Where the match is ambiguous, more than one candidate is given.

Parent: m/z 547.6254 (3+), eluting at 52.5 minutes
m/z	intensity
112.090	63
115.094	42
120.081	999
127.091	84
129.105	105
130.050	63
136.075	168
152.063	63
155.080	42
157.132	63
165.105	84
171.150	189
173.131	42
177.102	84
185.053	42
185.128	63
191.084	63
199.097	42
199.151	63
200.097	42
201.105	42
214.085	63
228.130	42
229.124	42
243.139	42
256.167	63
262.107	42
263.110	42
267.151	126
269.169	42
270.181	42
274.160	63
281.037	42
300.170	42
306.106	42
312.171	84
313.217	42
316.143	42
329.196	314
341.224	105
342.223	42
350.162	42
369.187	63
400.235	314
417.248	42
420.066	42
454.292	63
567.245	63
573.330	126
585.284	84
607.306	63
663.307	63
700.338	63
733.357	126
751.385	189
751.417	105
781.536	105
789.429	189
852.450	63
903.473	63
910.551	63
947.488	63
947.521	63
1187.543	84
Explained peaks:
y3 +PGR: 329.196
y4 +A: 400.235
y5++ +F: 274.160
y7 +GF: 751.385
y8 +T: 852.450
y11 +GYD: 1187.543
b3 +VVA: 270.181
b4 +A: 341.224
b8: 789.429
b10 +TG: 947.488
y3-NH3: 312.171
y11-H2O++: 585.284
a2: 171.150
AL internal: 185.128
AAL internal: 256.167
Imm-F: 120.081
Imm-Y: 136.075
Leading candidate: VVAALGYDTGFFAPGR (prob. 0.99)
Molecular formula: C77H113N19O21; Mass error: +11.3 ppm; Cleavages seen: 9 of 15; Precursor neutral mass: 1639.854 Da; Order not fixed by the main ion series: V1-A3, G6-D8, P14-R16

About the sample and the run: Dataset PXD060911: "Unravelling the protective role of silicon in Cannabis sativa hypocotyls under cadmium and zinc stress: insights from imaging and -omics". The analysed material came from Cannabis sativa. The protease here was trypsin. The instrument in this experiment was TripleTOF 6600; ions were fragmented by CID.